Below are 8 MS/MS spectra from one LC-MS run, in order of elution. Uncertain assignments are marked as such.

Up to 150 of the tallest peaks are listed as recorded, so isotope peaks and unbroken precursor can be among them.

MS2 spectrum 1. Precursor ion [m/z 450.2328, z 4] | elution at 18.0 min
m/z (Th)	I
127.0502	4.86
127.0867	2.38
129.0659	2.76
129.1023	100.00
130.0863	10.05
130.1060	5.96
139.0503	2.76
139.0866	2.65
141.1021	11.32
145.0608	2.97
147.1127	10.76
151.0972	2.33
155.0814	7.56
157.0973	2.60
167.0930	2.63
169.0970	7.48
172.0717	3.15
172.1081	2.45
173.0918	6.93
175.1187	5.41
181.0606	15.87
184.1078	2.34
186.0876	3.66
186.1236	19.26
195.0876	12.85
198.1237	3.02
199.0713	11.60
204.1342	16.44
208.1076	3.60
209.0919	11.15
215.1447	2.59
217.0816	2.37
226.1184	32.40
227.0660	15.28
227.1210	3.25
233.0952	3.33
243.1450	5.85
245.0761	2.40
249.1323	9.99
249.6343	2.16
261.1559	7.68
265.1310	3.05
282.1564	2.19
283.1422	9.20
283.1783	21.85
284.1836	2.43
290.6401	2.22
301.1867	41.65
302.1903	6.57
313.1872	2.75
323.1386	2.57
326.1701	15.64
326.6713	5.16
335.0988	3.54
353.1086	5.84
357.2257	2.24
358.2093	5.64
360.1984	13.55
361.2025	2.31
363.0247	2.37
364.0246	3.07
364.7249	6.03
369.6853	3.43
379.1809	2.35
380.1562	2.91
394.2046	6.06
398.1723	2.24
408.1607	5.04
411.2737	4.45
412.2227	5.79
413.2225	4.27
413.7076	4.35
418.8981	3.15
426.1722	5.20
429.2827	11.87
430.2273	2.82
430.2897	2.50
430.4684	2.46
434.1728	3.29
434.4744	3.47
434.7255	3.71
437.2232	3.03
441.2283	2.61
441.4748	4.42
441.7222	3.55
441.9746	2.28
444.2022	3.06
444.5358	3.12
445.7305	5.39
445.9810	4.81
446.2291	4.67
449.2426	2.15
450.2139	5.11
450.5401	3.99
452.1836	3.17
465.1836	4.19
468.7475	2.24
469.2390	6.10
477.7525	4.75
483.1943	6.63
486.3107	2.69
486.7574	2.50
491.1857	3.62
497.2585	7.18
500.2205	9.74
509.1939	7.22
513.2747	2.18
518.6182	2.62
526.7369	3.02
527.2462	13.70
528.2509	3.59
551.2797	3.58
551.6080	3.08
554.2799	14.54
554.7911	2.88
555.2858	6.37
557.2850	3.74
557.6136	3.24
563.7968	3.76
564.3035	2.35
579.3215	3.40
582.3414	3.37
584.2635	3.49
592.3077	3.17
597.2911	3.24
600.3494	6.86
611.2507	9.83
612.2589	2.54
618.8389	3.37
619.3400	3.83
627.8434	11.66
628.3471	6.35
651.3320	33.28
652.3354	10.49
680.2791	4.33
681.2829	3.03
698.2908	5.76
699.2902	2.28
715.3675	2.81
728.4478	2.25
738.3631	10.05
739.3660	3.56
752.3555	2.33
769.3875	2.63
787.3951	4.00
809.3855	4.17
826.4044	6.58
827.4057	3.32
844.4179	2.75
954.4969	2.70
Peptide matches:
1. [+57.0215]-EDNKKPGKEDGNKPGK, 50%
2. EDNK[+57.0215]KPGKEDGNKPGK, 15%
3. other, 35%
Peak labels for the leading candidate: 129.10 is y1-18; 301.19 is y3; 283.18 is y3-18; 186.12 is y2-18; 204.13 is y2; 527.25 is PGKED internal; 429.28 is y4; 627.84 is y12^2; 147.11 is y1; 130.09 is y1-17; 600.35 is y6; 826.40 is b7; 302.19 is y3+i; 628.35 is y12^2+i; 469.24 is b8-17^2; 130.11 is y1-18+i; 445.73 is prec-18^4; 445.98 is prec-17^4; 477.75 is b8^2; 446.23 is prec-17^4+i; 411.27 is y4-18; 413.71 is b7^2; 809.39 is b7-17; 619.34 is y12-18^2+i; 563.80 is y11^2; 528.25 is PGKED internal+i; 551.28 is b15^3; 584.26 is PGKEDG internal; 618.84 is y12-18^2; 827.41 is b7+i; 418.90 is y12^3; 554.79 is y11-18^2; 715.37 is y7; 844.42 is y8; 954.50 is b8; 769.39 is b6; 215.14 is y4^2; 430.29 is y4+i; 486.76 is y9^2; 284.18 is y3-18+i; 564.30 is y11^2+i; 151.10 is y3^2; 752.36 is b6-17; 468.75 is b8-18^2

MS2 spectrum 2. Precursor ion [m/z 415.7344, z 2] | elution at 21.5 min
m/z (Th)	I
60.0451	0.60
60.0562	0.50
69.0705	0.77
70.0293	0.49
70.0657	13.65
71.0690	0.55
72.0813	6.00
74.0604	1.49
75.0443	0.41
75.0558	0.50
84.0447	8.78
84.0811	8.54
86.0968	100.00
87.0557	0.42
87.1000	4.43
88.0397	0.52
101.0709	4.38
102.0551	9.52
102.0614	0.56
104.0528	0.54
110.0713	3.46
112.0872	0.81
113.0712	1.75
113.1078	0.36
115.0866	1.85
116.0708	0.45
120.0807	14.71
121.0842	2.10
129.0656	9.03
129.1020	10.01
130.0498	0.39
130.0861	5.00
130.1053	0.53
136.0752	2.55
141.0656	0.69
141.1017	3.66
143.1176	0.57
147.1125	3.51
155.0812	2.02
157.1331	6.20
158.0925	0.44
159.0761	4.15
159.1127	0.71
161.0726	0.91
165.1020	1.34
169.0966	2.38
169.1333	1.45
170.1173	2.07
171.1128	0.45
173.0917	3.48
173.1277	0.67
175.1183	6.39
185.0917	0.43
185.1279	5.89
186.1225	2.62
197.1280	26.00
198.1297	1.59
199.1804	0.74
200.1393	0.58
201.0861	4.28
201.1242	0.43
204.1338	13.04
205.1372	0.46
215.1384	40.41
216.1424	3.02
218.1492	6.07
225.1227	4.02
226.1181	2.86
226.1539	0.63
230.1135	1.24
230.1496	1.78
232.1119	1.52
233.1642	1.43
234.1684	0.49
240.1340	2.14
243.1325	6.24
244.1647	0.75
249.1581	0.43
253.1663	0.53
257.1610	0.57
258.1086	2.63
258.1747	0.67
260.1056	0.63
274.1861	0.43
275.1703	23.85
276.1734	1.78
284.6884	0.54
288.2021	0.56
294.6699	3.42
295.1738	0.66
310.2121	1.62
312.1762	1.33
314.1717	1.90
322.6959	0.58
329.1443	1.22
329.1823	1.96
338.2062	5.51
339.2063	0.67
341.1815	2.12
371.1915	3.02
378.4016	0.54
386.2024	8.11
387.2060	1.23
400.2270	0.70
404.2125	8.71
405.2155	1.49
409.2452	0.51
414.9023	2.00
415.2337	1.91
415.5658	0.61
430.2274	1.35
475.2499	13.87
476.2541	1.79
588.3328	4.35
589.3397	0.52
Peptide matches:
1. EILAE[+57.0215]AK, 70%
2. other, 30%
Peak labels: 86.10 is L/I immonium; 215.14 is a2; 475.25 is y4; 129.10 is y1-18; 102.06 is a1; 84.04 is E-18 immonium; 404.21 is y3; 84.08 is K-17 immonium; 386.20 is y3-18; 243.13 is b2; 157.13 is LA-28 internal; 218.15 is y2; 185.13 is LA internal; 338.21 is b3-18; 130.09 is y1-17; 87.10 is L/I immonium+i; 588.33 is y5; 225.12 is b2-18; 147.11 is y1; 294.67 is y5^2; 216.14 is a2+i; 371.19 is LAE[+57.0215] internal; 258.11 is AE[+57.0215] internal; 476.25 is y4+i; 405.22 is y3+i; 230.11 is AE[+57.0215]-28 internal; 387.21 is y3-18+i; 329.14 is AE[+57.0215]A internal; 339.21 is b3-18+i; 295.17 is y5^2+i; 200.14 is y2-18; 130.11 is y1-18+i; 589.34 is y5+i; 409.25 is b4-18; 201.12 is y2-17

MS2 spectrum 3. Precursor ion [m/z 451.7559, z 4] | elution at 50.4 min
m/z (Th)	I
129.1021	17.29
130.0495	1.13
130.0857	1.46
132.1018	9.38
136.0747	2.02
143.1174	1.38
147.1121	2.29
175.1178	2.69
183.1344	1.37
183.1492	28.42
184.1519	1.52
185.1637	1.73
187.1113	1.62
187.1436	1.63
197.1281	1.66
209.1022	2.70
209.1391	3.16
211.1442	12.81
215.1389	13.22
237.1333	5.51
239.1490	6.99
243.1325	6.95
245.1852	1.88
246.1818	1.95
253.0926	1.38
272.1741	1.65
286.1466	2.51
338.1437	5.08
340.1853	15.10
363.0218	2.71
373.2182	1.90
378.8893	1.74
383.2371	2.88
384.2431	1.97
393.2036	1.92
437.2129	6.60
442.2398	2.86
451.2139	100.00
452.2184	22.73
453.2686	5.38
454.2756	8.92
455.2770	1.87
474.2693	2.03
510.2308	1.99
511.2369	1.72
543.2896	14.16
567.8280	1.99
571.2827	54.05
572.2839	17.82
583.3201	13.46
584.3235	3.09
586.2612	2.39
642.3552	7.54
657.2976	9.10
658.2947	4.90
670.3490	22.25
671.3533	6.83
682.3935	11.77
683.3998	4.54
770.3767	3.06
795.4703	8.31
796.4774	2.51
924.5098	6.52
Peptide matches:
1. [+57.0215]-VREEVPLELVEAHVK, 60%
2. VRE[+57.0215]EVPLELVEAHVK, 10%
3. other, 30%
Peak labels for the leading candidate: 571.28 is b4; 183.15 is PL-28 internal; 670.35 is b5; 572.28 is b4+i; 129.10 is a1; 340.19 is PLE internal; 543.29 is a4; 583.32 is y5; 215.14 is LE-28 internal; 211.14 is PL internal; 682.39 is y6; 454.28 is y4; 795.47 is y7; 642.36 is a5; 243.13 is LE internal; 671.35 is b5+i; 437.21 is VEAH internal; 924.51 is y8; 237.13 is HV internal; 453.27 is PLEL internal; 338.14 is EAH internal; 683.40 is y6+i; 209.14 is HV-28 internal; 584.32 is y5+i; 383.24 is y3; 442.24 is b3; 209.10 is AH internal; 286.15 is b4^2; 796.48 is y7+i; 147.11 is y1; 567.83 is y10^2; 246.18 is y2; 455.28 is y4+i; 378.89 is y10^3; 197.13 is VP internal; 184.15 is PL-28 internal+i; 130.09 is y1-17

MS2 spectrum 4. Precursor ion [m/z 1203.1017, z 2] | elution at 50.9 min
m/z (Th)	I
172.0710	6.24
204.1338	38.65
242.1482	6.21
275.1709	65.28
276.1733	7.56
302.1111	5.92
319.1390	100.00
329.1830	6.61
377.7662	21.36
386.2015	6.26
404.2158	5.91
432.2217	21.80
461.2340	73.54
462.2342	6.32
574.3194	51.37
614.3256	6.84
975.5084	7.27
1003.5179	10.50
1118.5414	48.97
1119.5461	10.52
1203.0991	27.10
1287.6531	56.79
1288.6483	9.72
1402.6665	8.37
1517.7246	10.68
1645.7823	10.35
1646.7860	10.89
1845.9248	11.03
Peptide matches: unknown

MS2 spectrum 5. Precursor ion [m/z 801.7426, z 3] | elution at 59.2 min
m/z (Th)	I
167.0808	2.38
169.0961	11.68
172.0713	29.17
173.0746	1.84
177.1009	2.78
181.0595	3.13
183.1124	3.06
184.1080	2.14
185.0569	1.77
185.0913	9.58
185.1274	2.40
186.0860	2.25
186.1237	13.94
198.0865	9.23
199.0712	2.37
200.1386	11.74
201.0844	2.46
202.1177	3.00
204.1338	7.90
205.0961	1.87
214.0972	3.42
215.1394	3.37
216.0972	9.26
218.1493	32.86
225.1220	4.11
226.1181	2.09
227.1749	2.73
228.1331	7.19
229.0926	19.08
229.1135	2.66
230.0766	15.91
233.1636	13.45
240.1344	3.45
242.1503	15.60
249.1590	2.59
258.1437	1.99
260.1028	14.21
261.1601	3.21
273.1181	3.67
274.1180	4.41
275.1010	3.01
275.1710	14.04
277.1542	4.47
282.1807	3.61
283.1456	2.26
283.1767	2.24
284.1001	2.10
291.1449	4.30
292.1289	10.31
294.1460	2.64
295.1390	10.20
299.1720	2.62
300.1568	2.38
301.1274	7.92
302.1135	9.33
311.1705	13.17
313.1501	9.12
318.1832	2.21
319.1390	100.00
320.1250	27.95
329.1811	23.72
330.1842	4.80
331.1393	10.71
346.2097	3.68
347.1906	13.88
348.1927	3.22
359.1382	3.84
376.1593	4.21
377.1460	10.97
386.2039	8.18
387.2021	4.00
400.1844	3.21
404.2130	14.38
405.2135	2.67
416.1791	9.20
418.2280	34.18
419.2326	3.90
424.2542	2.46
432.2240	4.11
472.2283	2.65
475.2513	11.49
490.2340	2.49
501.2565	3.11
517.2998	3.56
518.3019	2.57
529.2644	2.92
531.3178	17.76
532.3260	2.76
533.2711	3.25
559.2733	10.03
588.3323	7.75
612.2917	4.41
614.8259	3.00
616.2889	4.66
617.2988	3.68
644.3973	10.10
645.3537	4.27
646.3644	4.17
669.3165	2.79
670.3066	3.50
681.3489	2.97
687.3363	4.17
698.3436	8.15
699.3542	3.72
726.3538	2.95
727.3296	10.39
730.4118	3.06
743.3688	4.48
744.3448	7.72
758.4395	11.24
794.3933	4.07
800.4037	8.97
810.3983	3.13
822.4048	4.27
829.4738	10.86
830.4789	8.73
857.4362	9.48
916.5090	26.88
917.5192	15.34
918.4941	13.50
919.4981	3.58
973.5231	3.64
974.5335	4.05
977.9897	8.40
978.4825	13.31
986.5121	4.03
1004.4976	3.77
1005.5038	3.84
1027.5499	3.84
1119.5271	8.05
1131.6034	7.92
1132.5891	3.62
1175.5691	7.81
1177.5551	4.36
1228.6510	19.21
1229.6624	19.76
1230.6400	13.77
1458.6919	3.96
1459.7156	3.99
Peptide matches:
1. NGFIQSLK[+57.0215]DDPSQSANLLAEAK, 70%
2. NGFIQSLKD[+57.0215]DPSQSANLLAEAK, 10%
3. NGFIQSLKDD[+57.0215]PSQSANLLAEAK, 10%
Organism: Staphylococcus aureus
Peak labels for the leading candidate: 319.14 is b3; 418.23 is y4; 218.15 is y2; 172.07 is b2; 916.51 is y9; 329.18 is y3-18; 1229.66 is y12+i; 1228.65 is y12; 531.32 is y5; 242.15 is IQ internal; 917.52 is y9+i; 347.19 is y3; 233.16 is FI-28 internal; 200.14 is y2-18; 758.44 is y7; 829.47 is y8; 295.14 is PSQ-18 internal; 644.40 is y6; 185.09 is PS internal; 302.11 is b3-17; 216.10 is QS internal; 198.09 is QS-18 internal; 416.18 is K[+57.0215]DD internal; 313.15 is PSQ internal; 830.48 is y8+i; 977.99 is y18-17^2; 386.20 is SANL internal; 301.13 is b3-18; 1131.60 is y11; 1175.57 is b10; 228.13 is NL internal; 330.18 is y3-18+i; 743.37 is b7-17; 291.14 is a3; 822.40 is y15^2; 432.22 is b4; 986.51 is y18^2; 1458.69 is y14; 419.23 is y4+i; 1027.55 is y10-17; 273.12 is SAN internal; 348.19 is y3+i; 400.18 is PSQS internal; 261.16 is FI internal; 614.83 is y12^2; 529.26 is LK[+57.0215]DD internal; 177.10 is GF-28 internal; 532.33 is y5+i; 227.17 is LL internal; 299.17 is ANL internal; 185.13 is LA internal; 167.08 is PS-18 internal; 186.09 is AN internal; 318.18 is GFI internal; 205.10 is GF internal; 173.07 is b2+i

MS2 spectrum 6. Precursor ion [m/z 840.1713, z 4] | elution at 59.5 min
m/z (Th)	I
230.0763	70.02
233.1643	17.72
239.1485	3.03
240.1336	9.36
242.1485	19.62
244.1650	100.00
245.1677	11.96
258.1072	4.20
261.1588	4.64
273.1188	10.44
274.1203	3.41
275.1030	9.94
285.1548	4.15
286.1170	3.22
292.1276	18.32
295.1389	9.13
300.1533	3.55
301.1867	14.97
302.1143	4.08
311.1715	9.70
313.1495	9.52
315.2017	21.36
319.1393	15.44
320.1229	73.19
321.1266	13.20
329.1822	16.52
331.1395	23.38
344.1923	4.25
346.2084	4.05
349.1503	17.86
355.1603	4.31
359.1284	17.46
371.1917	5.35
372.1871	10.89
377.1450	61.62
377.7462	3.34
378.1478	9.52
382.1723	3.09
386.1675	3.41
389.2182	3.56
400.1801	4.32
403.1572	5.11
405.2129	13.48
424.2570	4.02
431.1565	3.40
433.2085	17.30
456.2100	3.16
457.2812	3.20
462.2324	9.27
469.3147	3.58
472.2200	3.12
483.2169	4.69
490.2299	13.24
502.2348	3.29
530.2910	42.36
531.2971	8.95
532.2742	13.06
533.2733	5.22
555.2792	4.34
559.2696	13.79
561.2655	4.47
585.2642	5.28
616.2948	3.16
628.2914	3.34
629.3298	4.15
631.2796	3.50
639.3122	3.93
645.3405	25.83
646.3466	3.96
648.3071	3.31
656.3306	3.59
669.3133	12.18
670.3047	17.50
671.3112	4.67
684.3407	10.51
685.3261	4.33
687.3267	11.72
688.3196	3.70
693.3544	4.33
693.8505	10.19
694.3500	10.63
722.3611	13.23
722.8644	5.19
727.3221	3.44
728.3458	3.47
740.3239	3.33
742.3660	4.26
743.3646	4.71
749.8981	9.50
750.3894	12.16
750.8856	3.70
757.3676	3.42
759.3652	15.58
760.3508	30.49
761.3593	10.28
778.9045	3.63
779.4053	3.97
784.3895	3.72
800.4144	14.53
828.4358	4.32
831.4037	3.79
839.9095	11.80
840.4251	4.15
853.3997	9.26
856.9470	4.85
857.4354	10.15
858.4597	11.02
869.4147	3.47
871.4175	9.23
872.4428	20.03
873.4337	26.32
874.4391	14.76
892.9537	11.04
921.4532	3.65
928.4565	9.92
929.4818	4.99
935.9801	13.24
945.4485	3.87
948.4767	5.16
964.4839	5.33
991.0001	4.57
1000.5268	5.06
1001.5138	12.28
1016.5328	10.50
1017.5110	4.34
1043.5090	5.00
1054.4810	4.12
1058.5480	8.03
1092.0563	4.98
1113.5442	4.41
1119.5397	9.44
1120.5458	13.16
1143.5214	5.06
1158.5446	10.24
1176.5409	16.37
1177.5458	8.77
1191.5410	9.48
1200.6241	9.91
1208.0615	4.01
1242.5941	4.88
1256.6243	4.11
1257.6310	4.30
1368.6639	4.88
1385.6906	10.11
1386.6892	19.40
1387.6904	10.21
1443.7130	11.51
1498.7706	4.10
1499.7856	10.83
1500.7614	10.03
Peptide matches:
1. NGFIQSLKDDPSQSANVLGEAQK[+58.0055]LNDSQAPK, 30%
2. other, 70%
Peak labels: 244.17 is y2; 530.29 is y5; 315.20 is y3; 872.44 is y8; 1386.69 is y12; 329.18 is IQS internal; 759.37 is y7; 319.14 is b3; 722.36 is y13^2; 1120.55 is y21^2; 245.17 is y2+i; 1443.71 is y13; 372.19 is SANV internal; 694.35 is y12^2+i; 273.12 is SAN internal; 1387.69 is y12+i; 693.85 is y12^2; 311.17 is IQS-18 internal; 313.15 is PSQ internal; 295.14 is PSQ-18 internal; 531.30 is y5+i; 1058.55 is y9; 371.19 is LGEA internal; 964.48 is y18^2; 585.26 is PSQSAN internal; 722.86 is y13^2+i; 1368.66 is y12-18; 743.36 is b7-17; 685.33 is y12-17^2; 828.44 is y15^2; 400.18 is PSQS internal; 1257.63 is y11; 258.11 is GEA internal; 285.15 is ANV internal; 629.33 is y11^2; 302.11 is b3-17; 779.41 is y14^2+i; 778.90 is y14^2; 389.22 is FIQ internal; 300.15 is LGE internal; 274.12 is SAN internal+i; 386.17 is GEAQ internal; 628.29 is y6-17; 456.21 is KDDP internal

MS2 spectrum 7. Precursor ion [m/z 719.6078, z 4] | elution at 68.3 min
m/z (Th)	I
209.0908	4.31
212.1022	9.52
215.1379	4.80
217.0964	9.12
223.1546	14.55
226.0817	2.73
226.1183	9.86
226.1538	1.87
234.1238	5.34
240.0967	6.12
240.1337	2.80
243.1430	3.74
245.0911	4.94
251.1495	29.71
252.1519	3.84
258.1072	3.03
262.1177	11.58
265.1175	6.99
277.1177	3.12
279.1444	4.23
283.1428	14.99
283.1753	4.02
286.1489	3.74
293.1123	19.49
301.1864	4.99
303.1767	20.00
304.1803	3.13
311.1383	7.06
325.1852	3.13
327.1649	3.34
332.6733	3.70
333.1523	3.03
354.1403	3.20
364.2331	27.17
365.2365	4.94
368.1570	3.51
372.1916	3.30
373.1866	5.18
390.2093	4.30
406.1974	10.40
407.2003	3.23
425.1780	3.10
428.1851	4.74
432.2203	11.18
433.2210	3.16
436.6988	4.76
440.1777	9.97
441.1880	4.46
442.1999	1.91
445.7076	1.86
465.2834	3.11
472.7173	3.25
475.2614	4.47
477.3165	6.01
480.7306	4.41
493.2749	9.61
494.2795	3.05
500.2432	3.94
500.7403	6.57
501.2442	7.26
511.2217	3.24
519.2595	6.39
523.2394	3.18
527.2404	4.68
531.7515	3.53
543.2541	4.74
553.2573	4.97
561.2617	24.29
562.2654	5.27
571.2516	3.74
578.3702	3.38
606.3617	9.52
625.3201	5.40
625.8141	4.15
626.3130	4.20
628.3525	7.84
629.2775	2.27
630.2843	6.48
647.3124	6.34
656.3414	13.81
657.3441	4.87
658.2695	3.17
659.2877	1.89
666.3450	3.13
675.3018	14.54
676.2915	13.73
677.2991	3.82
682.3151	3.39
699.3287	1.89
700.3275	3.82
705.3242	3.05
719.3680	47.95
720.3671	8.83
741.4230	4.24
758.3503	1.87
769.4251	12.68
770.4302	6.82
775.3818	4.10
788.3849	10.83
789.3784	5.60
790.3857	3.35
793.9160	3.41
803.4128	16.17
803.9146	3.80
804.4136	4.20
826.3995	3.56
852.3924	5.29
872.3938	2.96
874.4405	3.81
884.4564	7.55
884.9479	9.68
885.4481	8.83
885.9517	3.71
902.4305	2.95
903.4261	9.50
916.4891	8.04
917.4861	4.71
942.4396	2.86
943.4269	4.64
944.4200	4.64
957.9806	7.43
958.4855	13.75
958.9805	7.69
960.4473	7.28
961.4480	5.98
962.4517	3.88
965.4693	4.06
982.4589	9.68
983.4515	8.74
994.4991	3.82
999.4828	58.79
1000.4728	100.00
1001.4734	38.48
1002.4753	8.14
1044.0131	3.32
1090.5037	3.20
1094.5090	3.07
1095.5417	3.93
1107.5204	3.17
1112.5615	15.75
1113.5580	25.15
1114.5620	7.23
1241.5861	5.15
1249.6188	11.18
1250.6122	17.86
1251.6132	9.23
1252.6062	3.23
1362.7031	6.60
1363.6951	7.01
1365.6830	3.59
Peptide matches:
1. FNKEQQNAFYEILHLPNLN[+0.9840]EEQR, 80%
2. FNKEQQNAFYEILHLPN[+0.9840]LNEEQR, 15%
Organism: Staphylococcus aureus
Peak labels for the leading candidate: 1000.47 is y8; 1001.47 is y8+i; 251.15 is LH internal; 364.23 is ILH internal; 1113.56 is y9; 561.26 is y4; 303.18 is y2; 293.11 is YE internal; 1250.61 is y10; 803.41 is y13^2; 283.14 is FY-28 internal; 223.15 is LH-28 internal; 958.49 is y15^2; 676.29 is y5; 262.12 is b2; 432.22 is y3; 406.20 is YEI internal; 884.95 is y14^2; 982.46 is y8-18; 493.27 is EILH internal; 212.10 is PN internal; 903.43 is y7; 1251.61 is y10+i; 885.45 is y14^2+i; 1002.48 is y8+2i; 958.98 is y15^2+i; 960.45 is b8; 501.24 is b4-18; 1114.56 is y9+i; 311.14 is FY internal; 1363.70 is y11; 265.12 is YE-28 internal; 500.74 is y8^2; 630.28 is b5-17; 519.26 is b4; 647.31 is b5; 240.10 is EQ-18 internal; 477.32 is ILHL internal; 961.45 is b8+i; 789.38 is y6; 234.12 is a2; 562.27 is y4+i; 373.19 is b3-17; 245.09 is b2-17; 365.24 is ILH internal+i; 436.70 is b7-17^2; 543.25 is y4-18; 943.43 is b8-17; 480.73 is b8^2; 390.21 is b3; 804.41 is y13^2+2i; 626.31 is y10^2+i; 625.81 is y10^2; 775.38 is b6; 500.24 is NKEQ internal; 1095.54 is y9-18; 962.45 is b8+2i; 252.15 is LH internal+i; 677.30 is y5+i; 700.33 is b11^2; 803.91 is y13^2+i; 243.14 is NK internal; 286.15 is y2-17; 885.95 is y14^2+2i; 790.39 is y6+i; 1044.01 is b17^2; 511.22 is AFYE internal; 407.20 is YEI internal+i; 1252.61 is y10+2i; 1090.50 is b9-17; 658.27 is y5-18; 1107.52 is b9; 433.22 is y3+i; 325.19 is LPN internal; 304.18 is y2+i; 494.28 is EILH internal+i; 258.11 is EQ internal; 872.39 is b7-17; 942.44 is b8-18; 758.35 is b6-17

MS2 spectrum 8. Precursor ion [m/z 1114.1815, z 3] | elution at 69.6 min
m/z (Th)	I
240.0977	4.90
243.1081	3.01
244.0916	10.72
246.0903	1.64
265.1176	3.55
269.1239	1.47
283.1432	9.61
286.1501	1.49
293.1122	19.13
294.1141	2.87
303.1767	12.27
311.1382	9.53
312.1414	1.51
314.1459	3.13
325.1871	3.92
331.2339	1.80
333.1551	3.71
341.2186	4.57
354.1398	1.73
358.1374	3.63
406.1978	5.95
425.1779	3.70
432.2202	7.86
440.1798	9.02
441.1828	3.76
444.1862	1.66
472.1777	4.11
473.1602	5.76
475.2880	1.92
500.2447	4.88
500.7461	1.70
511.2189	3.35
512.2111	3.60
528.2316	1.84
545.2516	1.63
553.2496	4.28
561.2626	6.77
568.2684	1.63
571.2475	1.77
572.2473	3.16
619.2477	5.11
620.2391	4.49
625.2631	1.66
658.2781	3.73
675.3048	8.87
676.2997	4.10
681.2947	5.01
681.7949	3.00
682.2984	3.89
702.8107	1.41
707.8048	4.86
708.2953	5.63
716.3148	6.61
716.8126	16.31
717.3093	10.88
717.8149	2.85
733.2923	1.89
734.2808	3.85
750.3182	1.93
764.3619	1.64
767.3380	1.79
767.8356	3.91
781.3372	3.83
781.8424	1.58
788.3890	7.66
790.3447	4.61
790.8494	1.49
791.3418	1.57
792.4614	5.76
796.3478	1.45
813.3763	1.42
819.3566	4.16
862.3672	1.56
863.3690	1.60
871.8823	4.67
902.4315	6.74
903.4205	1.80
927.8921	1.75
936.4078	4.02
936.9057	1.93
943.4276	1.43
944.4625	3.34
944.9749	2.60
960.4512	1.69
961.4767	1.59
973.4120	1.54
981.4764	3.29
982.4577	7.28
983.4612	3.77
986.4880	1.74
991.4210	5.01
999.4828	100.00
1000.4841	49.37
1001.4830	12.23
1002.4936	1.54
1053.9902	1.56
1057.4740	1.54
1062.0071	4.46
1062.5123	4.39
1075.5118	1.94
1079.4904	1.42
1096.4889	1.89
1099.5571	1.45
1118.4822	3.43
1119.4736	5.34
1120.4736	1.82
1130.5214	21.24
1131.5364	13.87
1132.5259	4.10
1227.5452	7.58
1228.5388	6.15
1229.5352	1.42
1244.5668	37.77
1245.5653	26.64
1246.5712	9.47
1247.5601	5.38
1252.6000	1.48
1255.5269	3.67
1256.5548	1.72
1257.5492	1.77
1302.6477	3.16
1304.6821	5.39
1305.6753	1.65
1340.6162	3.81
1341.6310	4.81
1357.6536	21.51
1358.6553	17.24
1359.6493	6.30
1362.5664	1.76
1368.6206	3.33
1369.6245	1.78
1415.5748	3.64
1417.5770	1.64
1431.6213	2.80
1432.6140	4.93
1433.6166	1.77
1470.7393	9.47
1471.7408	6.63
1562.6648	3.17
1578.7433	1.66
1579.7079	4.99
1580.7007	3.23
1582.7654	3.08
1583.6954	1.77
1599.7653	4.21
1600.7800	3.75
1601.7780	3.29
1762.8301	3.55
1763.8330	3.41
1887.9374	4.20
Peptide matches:
1. [+57.0215]-ADNNFNKEQQNAFYEILNMPNLNEEQR, 70%
2. other, 30%
Peak labels: 999.48 is y8; 1000.48 is y8+i; 1244.57 is y10; 1245.57 is y10+i; 1357.65 is y11; 1130.52 is y9; 293.11 is YE internal; 1358.66 is y11+i; 303.18 is y2; 1001.48 is y8+2i; 244.09 is b2; 283.14 is FY-28 internal; 311.14 is FY internal; 1246.57 is y10+2i; 1470.74 is y12; 440.18 is FYE internal; 675.30 is y5; 432.22 is y3; 788.39 is y6; 1227.55 is y10-17; 982.46 is y8-17; 561.26 is y4; 902.43 is y7; 1471.74 is y12+i; 716.31 is b12^2; 1359.65 is y11+2i; 1228.54 is y10-17+i; 406.20 is YEI internal; 619.25 is b5; 500.24 is y8^2; 707.80 is b12-17^2; 1341.63 is y11-17+i; 341.22 is ILN internal; 1599.77 is y13; 472.18 is b4; 325.19 is PNL internal; 781.34 is b13-17^2; 1340.62 is y11-17; 983.46 is y8-17+i; 441.18 is FYE internal+i; 1600.78 is y13+i; 658.28 is y5-17; 333.16 is NAF internal; 358.14 is b3; 265.12 is YE-28 internal; 1762.83 is y14; 1118.48 is b9; 1763.83 is y14+i; 511.22 is AFYE internal; 981.48 is y8-18; 1601.78 is y13+2i; 314.15 is QNA internal; 1582.77 is y13-17; 243.11 is QN internal; 294.11 is YE internal+i; 1431.62 is b12; 733.29 is b6; 1583.70 is b26^2; 500.75 is y8^2+i; 444.19 is a4; 246.09 is NM internal; 568.27 is PNLNE internal; 781.84 is b13-17^2+i; 862.37 is b14-18^2; 1002.49 is y8+3i; 312.14 is FY internal+i; 286.15 is y2-17; 1229.54 is y10-17+2i

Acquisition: Species of origin: Homo sapiens. Lysates (±Benzonase) immunoprecipitated with anti-CTCF or IgG, protein A magnetic beads, on-bead reduction, alkylation and trypsin digestion; nanoLC C18 on Q Exactive, positive mode, data-dependent top 5 HCD; searched against SWI/SNF subunit database. Sample details: strain: WiT49; material: cell lysate immunoprecipitate; genotype: CTCF overexpression; treatment: anti-CTCF immunoprecipitation; lysate pretreatment: none. Digestion: trypsin. Fragment spectra were generated by HCD and measured on Q Exactive HF.